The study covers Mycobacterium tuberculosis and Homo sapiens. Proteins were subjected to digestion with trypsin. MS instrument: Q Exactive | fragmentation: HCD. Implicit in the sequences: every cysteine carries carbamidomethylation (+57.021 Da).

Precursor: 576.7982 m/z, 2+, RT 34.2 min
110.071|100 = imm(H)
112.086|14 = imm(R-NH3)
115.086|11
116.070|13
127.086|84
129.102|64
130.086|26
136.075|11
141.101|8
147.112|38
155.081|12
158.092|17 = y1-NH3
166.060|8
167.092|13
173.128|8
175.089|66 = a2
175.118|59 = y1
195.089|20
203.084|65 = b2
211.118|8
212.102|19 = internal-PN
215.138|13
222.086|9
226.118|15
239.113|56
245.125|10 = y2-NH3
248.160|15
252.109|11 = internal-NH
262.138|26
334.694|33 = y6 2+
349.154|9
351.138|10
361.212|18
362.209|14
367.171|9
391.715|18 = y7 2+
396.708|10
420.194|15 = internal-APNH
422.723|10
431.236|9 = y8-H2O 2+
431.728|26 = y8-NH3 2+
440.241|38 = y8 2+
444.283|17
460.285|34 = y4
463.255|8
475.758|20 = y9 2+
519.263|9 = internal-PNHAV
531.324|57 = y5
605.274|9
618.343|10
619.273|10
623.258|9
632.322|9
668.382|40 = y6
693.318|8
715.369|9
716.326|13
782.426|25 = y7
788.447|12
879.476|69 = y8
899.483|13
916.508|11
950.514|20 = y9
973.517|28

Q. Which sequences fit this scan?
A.
1. AMAPNHAVVSR - almost certain, 99%

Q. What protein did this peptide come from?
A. Lactotransferrin (LTF, P02788, Homo sapiens), residues 611 to 621.

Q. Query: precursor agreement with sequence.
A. The mass error is -4.4 ppm, as the calculated m/z is 576.8008.

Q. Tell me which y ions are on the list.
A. y1, y4, y5, y6, y7, y8 and y9.